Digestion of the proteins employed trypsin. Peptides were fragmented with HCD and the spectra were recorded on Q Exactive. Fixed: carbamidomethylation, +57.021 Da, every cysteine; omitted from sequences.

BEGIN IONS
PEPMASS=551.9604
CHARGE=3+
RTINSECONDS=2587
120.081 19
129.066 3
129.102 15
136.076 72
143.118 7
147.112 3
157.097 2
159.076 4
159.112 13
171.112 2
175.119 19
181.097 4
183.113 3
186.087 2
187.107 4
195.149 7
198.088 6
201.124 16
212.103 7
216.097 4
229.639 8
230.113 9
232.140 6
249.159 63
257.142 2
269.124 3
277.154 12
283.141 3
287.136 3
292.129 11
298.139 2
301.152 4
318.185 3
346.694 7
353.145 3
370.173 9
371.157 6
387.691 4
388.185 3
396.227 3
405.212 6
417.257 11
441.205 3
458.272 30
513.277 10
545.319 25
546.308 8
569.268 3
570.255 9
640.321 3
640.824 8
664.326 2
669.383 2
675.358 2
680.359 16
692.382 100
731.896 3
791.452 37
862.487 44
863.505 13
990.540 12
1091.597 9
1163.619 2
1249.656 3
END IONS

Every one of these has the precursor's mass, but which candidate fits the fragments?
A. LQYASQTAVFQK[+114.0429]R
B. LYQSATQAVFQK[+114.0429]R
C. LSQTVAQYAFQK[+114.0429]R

Final answer: B, LYQSATQAVFQK[+114.0429]R. Series b and y, matched ions: 12 for A, 15 for B and 6 for C.

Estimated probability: 99%
Assignments:
m/z 175.119: y1
m/z 417.257: y2
m/z 545.319: y3
m/z 692.382: y4
m/z 346.694: y4^2
m/z 791.452: y5
m/z 396.227: y5^2
m/z 862.487: y6
m/z 990.540: y7
m/z 1091.597: y8
m/z 546.308: y8^2
m/z 1249.656: y10
m/z 277.154: b2
m/z 405.212: b3
m/z 664.326: b6
m/z 675.358: y4-17
m/z 680.359: y11-18^2
m/z 388.185: b3-17
m/z 249.159: a2
m/z 143.118: internal AV-28
m/z 159.076: internal SA
m/z 171.112: internal AV
m/z 198.088: internal QS-18
m/z 212.103: internal TQ-18
m/z 216.097: internal QS
m/z 230.113: internal TQ
m/z 269.124: internal QSA-18
m/z 283.141: internal ATQ-18
m/z 287.136: internal QSA
m/z 292.129: internal YQ
m/z 301.152: internal ATQ
m/z 120.081: imm(F)
m/z 136.076: imm(Y)